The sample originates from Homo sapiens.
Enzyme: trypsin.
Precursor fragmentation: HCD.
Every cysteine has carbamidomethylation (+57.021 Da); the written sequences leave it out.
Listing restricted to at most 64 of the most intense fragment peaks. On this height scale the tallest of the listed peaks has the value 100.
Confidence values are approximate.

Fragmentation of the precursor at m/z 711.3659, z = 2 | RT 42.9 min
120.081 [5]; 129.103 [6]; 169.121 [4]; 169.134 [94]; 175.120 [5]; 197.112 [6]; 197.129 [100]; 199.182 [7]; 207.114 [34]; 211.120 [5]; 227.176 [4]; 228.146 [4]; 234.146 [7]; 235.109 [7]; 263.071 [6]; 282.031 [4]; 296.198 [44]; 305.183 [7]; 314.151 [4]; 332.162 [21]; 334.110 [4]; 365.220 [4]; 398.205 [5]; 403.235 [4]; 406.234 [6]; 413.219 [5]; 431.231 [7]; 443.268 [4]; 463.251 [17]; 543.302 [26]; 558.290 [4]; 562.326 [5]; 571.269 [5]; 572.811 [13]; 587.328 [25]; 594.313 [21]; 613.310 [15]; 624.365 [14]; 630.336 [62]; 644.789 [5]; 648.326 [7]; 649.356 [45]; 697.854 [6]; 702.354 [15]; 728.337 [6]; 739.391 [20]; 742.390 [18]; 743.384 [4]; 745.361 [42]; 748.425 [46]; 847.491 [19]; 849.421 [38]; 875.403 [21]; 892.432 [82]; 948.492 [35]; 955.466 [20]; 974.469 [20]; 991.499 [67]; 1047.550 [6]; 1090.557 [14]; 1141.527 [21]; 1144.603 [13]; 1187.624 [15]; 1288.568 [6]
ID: SFPVVFDSPRN[Deamidated]R
Probability: 0.60
Close rivals: SFPVVFDSPR[Deamidated]NR 0.40
Too few site-determining ions to place the modification firmly.
From protein: Protein-arginine deiminase type-1 (PADI1, Q9ULC6) | Protein positions: 365-376 | Precursor neutral mass: 1420.717 Da
Annotated peaks under the best match: [(120.081, "imm F"), (169.134, "int(PV-28)"), (175.120, "y1"), (197.129, "int(PV)"), (207.114, "a2"), (235.109, "b2"), (296.198, "int(PVV)"), (314.151, "b3-18"), (332.162, "b3"), (403.235, "a4"), (413.219, "b4-18"), (431.231, "b4"), (443.268, "int(FPVV)"), (543.302, "y4"), (594.313, "y10^2+"), (613.310, "y5-17"), (630.336, "y5"), (702.354, "precursor-18^2+"), (728.337, "y6-17"), (745.361, "y6"), (875.403, "y7-17"), (892.432, "y7"), (974.469, "y8-17"), (991.499, "y8"), (1187.624, "y10")]